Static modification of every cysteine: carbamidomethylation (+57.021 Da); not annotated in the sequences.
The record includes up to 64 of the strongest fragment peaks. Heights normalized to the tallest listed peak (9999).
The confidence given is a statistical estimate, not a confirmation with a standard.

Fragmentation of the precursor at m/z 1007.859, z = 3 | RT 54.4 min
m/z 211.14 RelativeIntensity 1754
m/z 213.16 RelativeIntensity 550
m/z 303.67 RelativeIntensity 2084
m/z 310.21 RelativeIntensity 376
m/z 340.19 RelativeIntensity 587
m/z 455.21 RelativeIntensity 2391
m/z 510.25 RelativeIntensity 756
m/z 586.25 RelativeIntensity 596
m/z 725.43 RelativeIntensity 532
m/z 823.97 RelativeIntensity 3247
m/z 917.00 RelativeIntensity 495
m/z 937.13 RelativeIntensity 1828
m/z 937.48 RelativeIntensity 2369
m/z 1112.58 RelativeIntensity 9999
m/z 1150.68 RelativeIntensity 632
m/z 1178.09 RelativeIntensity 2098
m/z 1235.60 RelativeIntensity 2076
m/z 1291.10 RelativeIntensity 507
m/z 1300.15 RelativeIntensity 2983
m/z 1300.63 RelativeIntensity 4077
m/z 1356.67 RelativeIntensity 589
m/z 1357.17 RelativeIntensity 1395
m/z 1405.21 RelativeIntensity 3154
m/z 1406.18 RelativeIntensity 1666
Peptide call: IVPIEDMPYMADGRPADVVLNPLGVPSR
Estimated probability: 90%
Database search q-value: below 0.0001
Neutral mass: 3020.555 Da
Identified fragments: {"y7": 725.43, "y11": 1150.68, "y16++": 823.97, "y18++": 917.00, "y21++": 1112.58, "y22++": 1178.09, "y23++": 1235.60, "y24++": 1300.15, "y25++": 1356.67, "y26++": 1405.21, "y26+++": 937.13, "b2": 213.16, "b3": 310.21, "internal PI": 211.14, "internal PIE": 340.19, "internal PIED": 455.21, "internal PIEDM": 586.25, "y25++ isotope": 1357.17}

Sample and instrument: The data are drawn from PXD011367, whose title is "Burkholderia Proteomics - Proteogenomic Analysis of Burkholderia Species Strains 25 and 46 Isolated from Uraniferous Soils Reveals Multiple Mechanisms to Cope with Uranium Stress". The sample is from Burkholderia sp. H5.7(2011). Recorded for this sample: strain: SRS-46; genome: SAMN08567954; material: cells; treatment: untreated (no uranium); dose: 0 µM uranium; time: 1 day; medium: 4 M medium with 0.04% yeast extract. Protease: trypsin. Data were collected on Q Exactive.